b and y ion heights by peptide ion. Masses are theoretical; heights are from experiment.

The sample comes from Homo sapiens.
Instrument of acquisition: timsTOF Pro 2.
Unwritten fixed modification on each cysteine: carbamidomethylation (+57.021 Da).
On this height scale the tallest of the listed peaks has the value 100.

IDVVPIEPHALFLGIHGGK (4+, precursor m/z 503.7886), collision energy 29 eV
328.187;53 <b3> | 398.215;72 <y4> | 568.320;71 <y6> | 575.330;77 <y11 2+> | 623.856;43 <y12 2+>
681.404;47 <y7> | 688.378;100 <y13 2+> | 744.920;98 <y14 2+> | 751.424;47 <b14 2+> | 793.446;74 <y15 2+>
828.473;21 <y8> | 941.557;86 <y9> | 1012.594;23 <y10> | 1149.653;71 <y11>

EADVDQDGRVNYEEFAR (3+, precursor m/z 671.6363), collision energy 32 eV
316.114;38 <b3> | 393.224;50 <y3> | 415.182;21 <b4> | 522.267;47 <y4> | 530.209;36 <b5>
592.296;53 <y9 2+> | 620.807;45 <y10 2+> | 651.310;23 <y5> | 678.321;70 <y11 2+> | 681.800;27 <b12 2+>
742.350;66 <y12 2+> | 773.295;42 <b7> | 799.863;96 <y13 2+> | 814.373;16 <y6> | 849.398;100 <y14 2+>
906.911;64 <y15 2+> | 928.416;52 <y7> | 942.430;39 <y16 2+> | 1027.484;46 <y8> | 1085.486;6 <b10>

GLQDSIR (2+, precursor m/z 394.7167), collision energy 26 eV
288.203;32 <y2> | 375.235;34 <y3> | 490.262;37 <y4> | 501.230;31 <b5> | 618.321;100 <y5>
731.405;17 <y6>

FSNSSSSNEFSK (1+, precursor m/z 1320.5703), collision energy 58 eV
381.213;100 <y3> | 510.256;31 <y4> | 624.299;87 <y5> | 798.363;74 <y7> | 885.395;73 <y8>
940.364;39 <b9> | 972.427;29 <y9> | 1087.433;87 <b10>

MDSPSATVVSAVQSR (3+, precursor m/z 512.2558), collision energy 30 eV
262.151;18 <y2> | 390.210;24 <y3> | 431.159;54 <b4> | 489.278;39 <y4> | 560.315;100 <y5>
589.229;31 <b6> | 644.846;33 <y13 2+> | 647.347;71 <y6> | 690.276;38 <b7> | 746.416;39 <y7>
789.345;19 <b8> | 845.484;51 <y8> | 946.532;26 <y9> | 1017.569;17 <y10> | 1104.601;4 <y11>

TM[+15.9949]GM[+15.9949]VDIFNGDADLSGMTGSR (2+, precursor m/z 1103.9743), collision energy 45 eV
319.172;65 <y3> | 420.220;69 <y4> | 453.147;45 <b4> | 608.282;63 <y6> | 667.243;71 <b6>
695.314;100 <y7> | 780.327;24 <b7> | 808.398;63 <y8> | 923.425;95 <y9> | 927.395;36 <b8>
994.462;77 <y10> | 1041.438;35 <b9> | 1109.489;59 <y11> | 1166.511;47 <y12> | 1280.554;74 <y13>
1540.706;27 <y15>

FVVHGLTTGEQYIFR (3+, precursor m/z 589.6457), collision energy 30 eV
247.144;50 <b2> | 322.187;50 <y2> | 377.716;63 <b7 2+> | 435.271;100 <y3> | 456.732;80 <y7 2+>
483.271;60 <b4> | 507.256;29 <y8 2+> | 521.272;29 <b10 2+> | 540.293;28 <b5> | 585.301;35 <b11 2+>
598.335;63 <y4> | 653.377;70 <b6> | 711.362;43 <y12 2+> | 723.375;40 <b13 2+> | 726.393;80 <y5>
754.425;59 <b7> | 760.896;17 <y13 2+> | 855.436;68 <y6> | 855.472;25 <b8> | 912.457;39 <y7>
912.494;41 <b9> | 1013.505;6 <y8> | 1041.536;81 <b10> | 1114.553;29 <y9> | 1169.595;16 <b11>
1332.658;34 <b12>

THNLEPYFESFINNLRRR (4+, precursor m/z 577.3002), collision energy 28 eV
239.114;46 <b2> | 346.672;51 <b6 2+> | 353.157;23 <b3> | 466.241;36 <b4> | 544.825;100 <y8 2+>
588.341;51 <y9 2+> | 595.283;64 <b5> | 652.863;38 <y10 2+> | 692.336;48 <b6> | 726.397;51 <y11 2+>
807.929;77 <y12 2+> | 855.400;7 <b7> | 1002.468;42 <b8>

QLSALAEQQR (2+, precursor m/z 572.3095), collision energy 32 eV
242.150;19 <b2> | 303.178;3 <y2> | 329.182;41 <b3> | 400.219;9 <b4> | 431.236;22 <y3>
513.303;30 <b5> | 560.279;28 <y4> | 584.340;26 <b6> | 631.316;91 <y5> | 713.383;18 <b7>
744.400;41 <y6> | 815.437;41 <y7> | 902.469;100 <y8> | 1015.553;10 <y9>

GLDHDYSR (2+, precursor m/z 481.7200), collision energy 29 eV
286.140;19 <b3> | 423.199;20 <b4> | 425.214;100 <y3> | 538.226;32 <b5> | 540.241;90 <y4>
677.300;34 <y5> | 701.289;17 <b6> | 788.321;8 <b7> | 792.327;30 <y6> | 905.411;13 <y7>